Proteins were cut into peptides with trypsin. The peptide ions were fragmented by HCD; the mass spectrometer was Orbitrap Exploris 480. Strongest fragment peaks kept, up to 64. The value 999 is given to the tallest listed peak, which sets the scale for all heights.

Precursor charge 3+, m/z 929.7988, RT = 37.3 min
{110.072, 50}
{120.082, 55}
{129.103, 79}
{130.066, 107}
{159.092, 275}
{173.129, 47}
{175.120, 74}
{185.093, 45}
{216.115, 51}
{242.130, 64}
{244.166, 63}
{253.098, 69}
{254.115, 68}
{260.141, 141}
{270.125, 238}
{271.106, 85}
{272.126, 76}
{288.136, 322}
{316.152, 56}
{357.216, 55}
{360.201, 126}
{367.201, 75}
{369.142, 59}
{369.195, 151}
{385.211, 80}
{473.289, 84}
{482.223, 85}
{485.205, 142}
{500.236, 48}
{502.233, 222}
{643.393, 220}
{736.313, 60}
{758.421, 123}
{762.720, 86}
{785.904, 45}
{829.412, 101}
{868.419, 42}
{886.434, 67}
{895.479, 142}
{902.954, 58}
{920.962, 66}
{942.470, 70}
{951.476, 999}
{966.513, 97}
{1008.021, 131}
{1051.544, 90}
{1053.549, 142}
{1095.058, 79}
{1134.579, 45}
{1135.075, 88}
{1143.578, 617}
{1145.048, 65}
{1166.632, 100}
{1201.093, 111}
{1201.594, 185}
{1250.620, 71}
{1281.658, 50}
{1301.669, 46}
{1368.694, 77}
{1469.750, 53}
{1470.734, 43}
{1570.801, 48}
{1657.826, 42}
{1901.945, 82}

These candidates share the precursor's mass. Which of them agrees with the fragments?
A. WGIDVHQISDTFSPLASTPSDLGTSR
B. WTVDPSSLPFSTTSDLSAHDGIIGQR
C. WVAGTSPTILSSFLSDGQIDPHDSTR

B fits best. Matched b and y fragment ions: 2 for A, 28 for B and 1 for C.

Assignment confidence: 99%
Assigned peaks:
951.476 y18++
1143.578 y22++
288.136 b2
159.092 imm(W)
270.125 b2-H2O
502.233 b4
643.393 y6
1201.594 y23++ 13C
369.195 b3-H2O
895.479 y8
1053.549 y10
260.141 a2
1008.021 y19++
360.201 y3
758.421 y7
1201.093 y23++
829.412 y16++
1166.632 y11
966.513 y9
1051.544 y20++
1135.075 y22-NH3++
473.289 y4
1901.945 y18
385.211 internal-PSSL
1095.058 y21++
1368.694 y13
272.126 internal-PSS
175.120 y1
1250.620 y24++
942.470 y18-H2O++
254.115 internal-PSS-H2O
886.434 b8
902.954 y17++
316.152 internal-TVD
120.082 imm(F)
1469.750 y14
1281.658 y12
110.072 imm(H)
1570.801 y15
185.093 internal-PS
785.904 y15++
1134.579 y22-H2O++
868.419 b8-H2O
1657.826 y16